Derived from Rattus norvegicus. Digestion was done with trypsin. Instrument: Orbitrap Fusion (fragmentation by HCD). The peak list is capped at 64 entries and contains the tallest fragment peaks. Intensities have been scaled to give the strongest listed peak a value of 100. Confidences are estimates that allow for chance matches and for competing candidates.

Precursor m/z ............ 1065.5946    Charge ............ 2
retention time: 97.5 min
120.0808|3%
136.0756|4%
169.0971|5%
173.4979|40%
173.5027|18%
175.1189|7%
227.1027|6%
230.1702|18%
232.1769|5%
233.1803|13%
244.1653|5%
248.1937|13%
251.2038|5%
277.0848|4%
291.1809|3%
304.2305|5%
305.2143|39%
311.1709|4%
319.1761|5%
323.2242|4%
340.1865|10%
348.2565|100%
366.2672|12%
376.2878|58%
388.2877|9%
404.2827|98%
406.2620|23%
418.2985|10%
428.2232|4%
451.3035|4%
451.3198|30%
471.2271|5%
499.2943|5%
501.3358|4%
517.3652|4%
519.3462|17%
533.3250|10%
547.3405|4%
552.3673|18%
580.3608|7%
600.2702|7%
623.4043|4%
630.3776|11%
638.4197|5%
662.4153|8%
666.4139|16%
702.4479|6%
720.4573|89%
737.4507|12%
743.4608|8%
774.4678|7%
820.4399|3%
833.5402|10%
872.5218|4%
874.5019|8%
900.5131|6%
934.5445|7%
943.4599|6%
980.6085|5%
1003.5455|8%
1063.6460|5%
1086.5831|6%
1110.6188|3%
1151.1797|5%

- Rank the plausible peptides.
  (tmtpro)-VPELMEM(ox)FLPATK(tmtpro) 99%

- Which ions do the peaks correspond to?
  120.08 imm. F, 169.10 internal-PA, 227.10 internal-PE, 277.08 internal-EM(ox), 305.21 whole tag, 340.19 internal-PEL, 376.29 a1, 404.28 b1, 451.32 y1, 471.23 internal-PELM, 501.34 b2, 552.37 y2, 600.27 internal-PELME, 623.40 y3, 630.38 b3, 702.45 y4-H2O, 720.46 y4, 743.46 b4, 833.54 y5, 874.50 b5, 980.61 y6, 1003.55 b6, 1063.65 y7-CH4SO, 1086.58 b7-CH4SO, 1110.62 y7-NH3

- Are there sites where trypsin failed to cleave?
  Count: 0.

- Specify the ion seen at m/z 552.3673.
  At m/z 552.3673: y2, corresponding to the last 2 residues (TK), charge 1+.

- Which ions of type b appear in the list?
  b1, b2, b3, b4, b5 and b6.

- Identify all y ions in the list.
  y1, y2, y3, y4, y5 and y6.